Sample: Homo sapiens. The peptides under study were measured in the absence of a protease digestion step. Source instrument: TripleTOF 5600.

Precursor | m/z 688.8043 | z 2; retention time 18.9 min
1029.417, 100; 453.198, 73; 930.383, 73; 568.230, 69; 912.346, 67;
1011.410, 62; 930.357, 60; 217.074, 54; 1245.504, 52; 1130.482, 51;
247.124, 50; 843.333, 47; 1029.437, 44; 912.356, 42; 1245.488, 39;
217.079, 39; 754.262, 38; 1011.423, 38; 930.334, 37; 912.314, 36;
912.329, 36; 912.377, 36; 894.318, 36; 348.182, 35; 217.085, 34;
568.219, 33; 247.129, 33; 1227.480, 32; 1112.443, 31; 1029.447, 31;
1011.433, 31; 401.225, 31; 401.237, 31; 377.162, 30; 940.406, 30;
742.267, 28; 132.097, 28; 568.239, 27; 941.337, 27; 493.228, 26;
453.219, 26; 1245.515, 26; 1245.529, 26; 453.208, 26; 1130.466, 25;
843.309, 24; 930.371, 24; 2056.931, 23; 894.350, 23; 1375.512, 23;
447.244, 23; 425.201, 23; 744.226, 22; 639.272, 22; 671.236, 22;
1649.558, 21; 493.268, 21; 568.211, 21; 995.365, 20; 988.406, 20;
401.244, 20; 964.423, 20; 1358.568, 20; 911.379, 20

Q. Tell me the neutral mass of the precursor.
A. Result 1375.594 Da; calc: (m/z − 1.00728) × 2.

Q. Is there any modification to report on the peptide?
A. No, none.

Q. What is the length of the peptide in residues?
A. Residue count: 13.

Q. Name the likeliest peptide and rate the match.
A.
1) APPEEDCTSVTDL - 99%

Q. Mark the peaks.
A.
247.129 → y2+
348.182 → y3+
447.244 → y4+
453.198 → internal PPEE
568.219 → internal PPEED
639.272 → b6+
671.236 → internal PPEEDC
742.267 → b7+
843.309 → b8+
912.346 → b9-H2O+
930.357 → b9+
1011.410 → b10-H2O+
1029.417 → b10+
1112.443 → b11-H2O+
1130.466 → b11+
1227.480 → b12-H2O+
1245.488 → b12+

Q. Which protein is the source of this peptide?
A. CD44 antigen (CD44, P16070), residues 123 to 135.

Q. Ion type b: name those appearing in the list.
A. b6, b7, b8, b9, b10, b11 and b12.

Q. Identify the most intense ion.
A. At m/z 1029.417: b10+, corresponding to the first 10 residues (APPEEDCTSV), charge 1+.

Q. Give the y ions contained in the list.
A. y2, y3 and y4.